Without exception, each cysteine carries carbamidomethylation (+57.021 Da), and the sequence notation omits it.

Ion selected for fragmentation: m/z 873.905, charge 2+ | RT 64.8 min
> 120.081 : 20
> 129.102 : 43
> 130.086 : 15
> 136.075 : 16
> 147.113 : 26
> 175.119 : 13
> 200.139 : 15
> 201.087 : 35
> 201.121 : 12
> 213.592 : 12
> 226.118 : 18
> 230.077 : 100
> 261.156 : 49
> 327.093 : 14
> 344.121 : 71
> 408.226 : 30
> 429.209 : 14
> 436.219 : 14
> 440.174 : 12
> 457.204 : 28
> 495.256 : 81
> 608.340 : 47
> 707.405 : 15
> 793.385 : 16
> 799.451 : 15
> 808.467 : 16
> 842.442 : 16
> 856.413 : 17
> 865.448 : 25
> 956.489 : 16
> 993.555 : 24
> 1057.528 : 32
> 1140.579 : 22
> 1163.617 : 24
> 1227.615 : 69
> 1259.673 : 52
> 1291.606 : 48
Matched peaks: 147.113 y1 +K, 261.156 y2 +N, 408.226 y3 +F, 495.256 y4 +S, 608.340 y5 +L, 707.405 y6 +V, 230.077 b2 +ND, 344.121 b3 +N, 457.204 b4 +L, 129.102 y1-H2O, 130.086 y1-NH3, 327.093 b3-NH3, 440.174 b4-NH3, 429.209 a4, 120.081 immonium F
Peptide candidates:
- NDNLSM[+15.9949]TM[+15.9949]TVLSFNK, 99%
PTMs: oxidation on M6 and oxidation on M8
Calculated mass: 1745.7964 Da
Explained intensity: 52%
Cleavages seen: 9 of 14
Measured neutral mass: 1745.795 Da
Order taken from the database: N1-D2, S5-T9

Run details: Source organism: Lathyrus oleraceus. Conditions of this sample: material: chloroplast membrane fraction; extract: sucrose gradient membrane fraction, in-gel tryptic digest. The proteins were cleaved with trypsin. Mass spectrometer: Orbitrap Eclipse.